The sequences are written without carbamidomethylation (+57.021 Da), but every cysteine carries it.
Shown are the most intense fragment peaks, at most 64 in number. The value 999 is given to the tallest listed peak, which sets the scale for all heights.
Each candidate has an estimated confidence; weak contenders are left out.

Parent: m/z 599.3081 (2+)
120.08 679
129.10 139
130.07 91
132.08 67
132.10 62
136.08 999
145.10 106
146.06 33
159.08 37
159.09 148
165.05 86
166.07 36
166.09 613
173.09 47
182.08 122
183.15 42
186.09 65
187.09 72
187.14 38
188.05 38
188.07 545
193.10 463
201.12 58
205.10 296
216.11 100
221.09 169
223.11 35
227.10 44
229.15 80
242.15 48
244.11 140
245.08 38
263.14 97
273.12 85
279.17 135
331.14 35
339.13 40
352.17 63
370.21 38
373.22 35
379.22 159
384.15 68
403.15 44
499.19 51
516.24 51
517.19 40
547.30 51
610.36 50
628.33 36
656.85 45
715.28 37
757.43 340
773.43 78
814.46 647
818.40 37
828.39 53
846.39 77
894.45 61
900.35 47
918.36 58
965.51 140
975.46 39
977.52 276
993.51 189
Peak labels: Imm-Y = 136.08; Imm-W = 159.09; y1-H2O = 187.09; a2 = 193.10; y1 = 205.10; b2 = 221.09; y6^2 = 379.22; b3 = 384.15; y6 = 757.43; y7 = 814.46; b8 = 894.45; a9 = 965.51; y8 = 977.52; b9 = 993.51
Proposed sequence: GYYGPLRSVW
Match confidence: 99%
Modified residues: none | Elemental formula: C58H80N14O14 | Theoretical neutral mass: 1196.5978 Da | Mass error: +3.2 ppm | Bond coverage: 5 of 9 | Protein: Serine/arginine-rich splicing factor 3 (SRSF3, P84103) | Residues: 31-40 | Protein's organism: Homo sapiens | Measured neutral mass: 1196.602 Da | Stretches of unproven order: G1-Y2, P5-S8

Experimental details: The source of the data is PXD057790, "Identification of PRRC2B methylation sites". The sample comes from Homo sapiens. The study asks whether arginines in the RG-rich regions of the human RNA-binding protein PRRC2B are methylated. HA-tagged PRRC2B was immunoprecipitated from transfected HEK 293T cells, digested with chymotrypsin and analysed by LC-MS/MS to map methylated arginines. The digest was prepared with chymotrypsin. Precursors were fragmented using HCD; instrument: Q Exactive.